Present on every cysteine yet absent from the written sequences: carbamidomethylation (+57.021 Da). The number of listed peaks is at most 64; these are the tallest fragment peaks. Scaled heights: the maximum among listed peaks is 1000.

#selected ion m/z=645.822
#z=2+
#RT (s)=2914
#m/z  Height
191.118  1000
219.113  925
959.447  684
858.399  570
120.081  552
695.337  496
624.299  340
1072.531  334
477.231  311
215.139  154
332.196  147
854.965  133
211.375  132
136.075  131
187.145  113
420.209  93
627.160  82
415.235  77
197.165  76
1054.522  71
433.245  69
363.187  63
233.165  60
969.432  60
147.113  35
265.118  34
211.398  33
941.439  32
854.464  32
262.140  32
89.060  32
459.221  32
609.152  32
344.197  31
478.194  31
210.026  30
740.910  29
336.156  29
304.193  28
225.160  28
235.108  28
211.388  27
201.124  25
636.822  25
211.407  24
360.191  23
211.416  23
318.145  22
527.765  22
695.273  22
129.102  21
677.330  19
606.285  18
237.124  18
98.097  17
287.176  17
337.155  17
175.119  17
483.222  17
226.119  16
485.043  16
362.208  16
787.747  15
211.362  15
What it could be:
1) AFLTYAFGGTDK: 0.99
Chemical formula: C61H87N13O18; Explained intensity: 86%; Bond coverage: 10 of 11; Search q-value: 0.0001; Protein match: Group 1 truncated hemoglobin GlbN (glbN, P73925); Neutral mass: 1289.629 Da
Assigned peaks:
ion	m/z
y_1	147.113
y_2	262.140
y_3	363.187
y_4	420.209
y_5	477.231
y_6	624.299
y_7	695.337
y_8	858.399
y_9	959.447
y_10	1072.531
b_2	219.113
b_3	332.196
b_4	433.245
y_1-18	129.102
y_5-18	459.221
y_6-18	606.285
y_7-18	677.330
y_9-18	941.439
y_10-18	1054.522
y_10-18^2	527.765
b_4-18	415.235
a_2	191.118
precursor-18^2	636.822
internal LT-28	187.145
internal LT	215.139
internal YA	235.108
internal TY-28	237.124
internal TY	265.118
internal TYA-18	318.145
internal TYA	336.156
internal FLT-18	344.197
internal FLT	362.208
internal TYAF	483.222
Imm-F	120.081
Imm-Y	136.075

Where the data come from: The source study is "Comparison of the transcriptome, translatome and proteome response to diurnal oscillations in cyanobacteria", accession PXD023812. The sample originates from Synechocystis sp. PCC 6803 substr. GT-I. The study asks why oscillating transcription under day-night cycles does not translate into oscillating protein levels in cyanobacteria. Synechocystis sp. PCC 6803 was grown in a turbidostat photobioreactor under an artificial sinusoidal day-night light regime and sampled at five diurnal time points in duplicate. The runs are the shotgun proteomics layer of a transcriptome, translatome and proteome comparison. The sample: strain: PCC 6803 substrain GT-I; material: cells; medium: BG-11; setting: turbidostat photobioreactor, artificial day-night light regime, 7% CO2. The proteins had been digested by trypsin. Instrument: Q Exactive HF (fragmentation by HCD).